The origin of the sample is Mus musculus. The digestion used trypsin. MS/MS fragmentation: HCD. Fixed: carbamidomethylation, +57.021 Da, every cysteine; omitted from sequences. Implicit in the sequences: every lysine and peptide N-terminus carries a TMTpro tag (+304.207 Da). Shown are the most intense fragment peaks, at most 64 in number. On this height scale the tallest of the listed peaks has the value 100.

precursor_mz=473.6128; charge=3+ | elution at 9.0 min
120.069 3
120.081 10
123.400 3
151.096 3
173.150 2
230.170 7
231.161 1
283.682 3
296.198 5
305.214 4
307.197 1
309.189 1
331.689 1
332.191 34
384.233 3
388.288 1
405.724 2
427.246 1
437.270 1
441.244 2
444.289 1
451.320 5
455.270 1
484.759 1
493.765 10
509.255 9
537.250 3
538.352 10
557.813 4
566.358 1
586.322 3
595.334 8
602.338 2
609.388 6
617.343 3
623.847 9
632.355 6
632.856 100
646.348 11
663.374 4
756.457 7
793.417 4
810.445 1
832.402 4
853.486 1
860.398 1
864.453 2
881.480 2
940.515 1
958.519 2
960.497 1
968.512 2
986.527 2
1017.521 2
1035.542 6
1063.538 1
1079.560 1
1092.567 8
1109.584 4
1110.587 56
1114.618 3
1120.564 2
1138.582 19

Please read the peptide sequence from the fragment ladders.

The 3+ precursor at m/z 473.6128 corresponds to a neutral mass of 1417.817 Da.

Stepping through the y ions from the C-terminus, beginning from water plus a proton (19.018):
y1 451.320: +432.302 = K(+304.21)
y2 538.352: +87.032 = S
y3 609.388: +71.036 = A
y4 756.457: +147.069 = F
y6 958.519: +202.062 = a gap that may be A + M, or D + S (this step gives no order)
Step from the final y ion to the whole peptide (MH+): 460.30 = R with the terminal +304.21

b series from the N-terminal end, starting value H+ (1.007):
b(n) 663.374: +662.367 = residues not identified by this step
b(n) 810.445: +147.071 = F
b(n) 881.480: +71.035 = A
b(n) 968.512: +87.032 = S
Final b -> MH+ less water: 432.30 = K(+304.21)

From these steps alone: R[gap 202.062]FASK.

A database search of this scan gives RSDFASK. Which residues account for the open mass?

202.062 Da is SD, whose residues add up to 202.059.
Whole peptide: calculated 1417.817 Da, measured 1417.817.

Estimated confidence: fairly high
Matched peaks: 332.191 [b3(2+)], 646.348 [b3-NH3], 120.081 [imm F], 538.352 [y2], 756.457 [y4], 609.388 [y3], 451.320 [y1], 663.374 [b3], 305.214 [intact tag], 793.417 [b4-NH3], 405.724 [b4(2+)], 864.453 [b5-NH3], 968.512 [b6], 881.480 [b5], 958.519 [y6], 441.244 [b5(2+)], 810.445 [b4], 484.759 [b6(2+)], 853.486 [a5], 231.161 [b1(2+)], 940.515 [a6]